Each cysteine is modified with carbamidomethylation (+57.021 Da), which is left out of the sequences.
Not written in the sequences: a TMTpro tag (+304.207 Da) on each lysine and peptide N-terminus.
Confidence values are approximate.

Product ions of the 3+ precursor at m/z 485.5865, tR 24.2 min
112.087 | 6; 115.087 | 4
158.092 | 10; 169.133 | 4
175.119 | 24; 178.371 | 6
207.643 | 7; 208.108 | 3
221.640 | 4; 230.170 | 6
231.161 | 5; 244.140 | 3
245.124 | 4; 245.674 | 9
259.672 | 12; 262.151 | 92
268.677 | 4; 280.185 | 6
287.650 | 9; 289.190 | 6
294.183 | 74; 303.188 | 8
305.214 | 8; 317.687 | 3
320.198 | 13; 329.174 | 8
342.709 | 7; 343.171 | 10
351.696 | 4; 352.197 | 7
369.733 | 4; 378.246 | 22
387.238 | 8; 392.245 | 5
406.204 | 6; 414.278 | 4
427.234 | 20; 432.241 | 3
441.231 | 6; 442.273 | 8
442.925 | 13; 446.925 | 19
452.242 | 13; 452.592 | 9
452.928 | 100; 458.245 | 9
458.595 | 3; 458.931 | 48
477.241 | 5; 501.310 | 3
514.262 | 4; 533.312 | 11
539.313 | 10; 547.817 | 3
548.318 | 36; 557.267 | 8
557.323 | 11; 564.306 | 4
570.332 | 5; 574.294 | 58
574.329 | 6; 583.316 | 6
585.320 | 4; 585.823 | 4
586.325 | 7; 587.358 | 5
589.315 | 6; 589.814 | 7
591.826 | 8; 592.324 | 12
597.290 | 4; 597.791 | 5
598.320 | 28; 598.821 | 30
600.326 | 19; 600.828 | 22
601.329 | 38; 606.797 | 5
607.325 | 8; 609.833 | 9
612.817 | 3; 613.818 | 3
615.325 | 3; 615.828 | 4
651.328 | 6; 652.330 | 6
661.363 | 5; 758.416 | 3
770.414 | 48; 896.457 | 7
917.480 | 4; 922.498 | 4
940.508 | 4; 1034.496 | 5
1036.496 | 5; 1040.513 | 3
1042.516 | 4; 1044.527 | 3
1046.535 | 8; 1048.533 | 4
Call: RGS(+79.97)PVPASSGR
P(correct): 0.95
Modifications: phosphorylation on S3
Formula: C51[13C]7H101N18[15N]2O21P
Calculated mass: 1453.7363 Da
Precursor mass error: +0.9 ppm
Bond coverage: 7 of 10
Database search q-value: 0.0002
Protein match: Ribosomal protein S6 kinase alpha-4 (Rps6ka4, Q9Z2B9)
Position in protein: 743-753
Observed mass: 1453.738 Da
Annotation: imm(R-NH3) at 112.087; y1-NH3+ at 158.092; y1+ at 175.119; b1++ at 231.161; b2++ at 259.672; y6++ at 287.650; b3-H3PO4++ at 294.183; cleaved tag at 305.214; b4-H3PO4++ at 342.709; b3++ at 343.171; b5-H3PO4++ at 392.245; y4+ at 406.204; b5++ at 441.231; precursor-H3PO4+++ at 452.928; y5+ at 477.241; b2-NH3+ at 501.310; y6-NH3+ at 557.267; y6+ at 574.294; b3-H3PO4+ at 587.358; b10-H3PO4++ at 591.826; y8+ at 770.414; y10-H3PO4+ at 896.457

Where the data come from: The sample material stems from Mus musculus. Sample conditions: material: pancreas tissue; extract: phosphopeptide enrichment (Fe-NTA). For digestion, trypsin was used. The measurements used Orbitrap Fusion Lumos as the mass spectrometer and HCD for fragmentation.